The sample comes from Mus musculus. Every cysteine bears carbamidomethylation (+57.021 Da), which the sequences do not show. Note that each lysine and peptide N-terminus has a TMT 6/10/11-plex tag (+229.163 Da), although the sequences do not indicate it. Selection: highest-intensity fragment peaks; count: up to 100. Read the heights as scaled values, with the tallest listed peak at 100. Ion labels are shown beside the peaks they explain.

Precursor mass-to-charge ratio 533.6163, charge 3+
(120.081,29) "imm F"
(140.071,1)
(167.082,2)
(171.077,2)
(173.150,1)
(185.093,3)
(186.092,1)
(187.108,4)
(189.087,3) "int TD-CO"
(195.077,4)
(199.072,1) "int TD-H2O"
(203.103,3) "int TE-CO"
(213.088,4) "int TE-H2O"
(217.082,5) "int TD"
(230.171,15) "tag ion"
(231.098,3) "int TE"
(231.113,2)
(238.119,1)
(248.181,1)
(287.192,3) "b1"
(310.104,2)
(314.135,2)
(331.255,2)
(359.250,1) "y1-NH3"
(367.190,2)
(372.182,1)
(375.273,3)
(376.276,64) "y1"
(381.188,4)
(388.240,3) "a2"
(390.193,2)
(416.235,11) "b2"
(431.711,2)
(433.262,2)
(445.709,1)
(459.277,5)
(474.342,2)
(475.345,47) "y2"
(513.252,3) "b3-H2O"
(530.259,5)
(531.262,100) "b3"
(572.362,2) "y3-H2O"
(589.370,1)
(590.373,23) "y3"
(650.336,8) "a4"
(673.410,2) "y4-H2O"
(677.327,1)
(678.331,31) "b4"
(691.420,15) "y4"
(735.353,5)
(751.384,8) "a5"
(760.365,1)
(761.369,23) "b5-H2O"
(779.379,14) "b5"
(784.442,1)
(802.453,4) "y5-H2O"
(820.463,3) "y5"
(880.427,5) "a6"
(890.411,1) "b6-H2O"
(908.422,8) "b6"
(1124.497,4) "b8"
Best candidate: GEN[+0.9840]FTETDVK - very strong, 99%
Modifications: deamidation on N3 | Molecular formula: C64[13C]8H113N13[15N]2O25 | Explained intensity: 87% | Cleavages seen: 9 of 9 | Taxon: Mus musculus | Order not fixed by the main ion series: none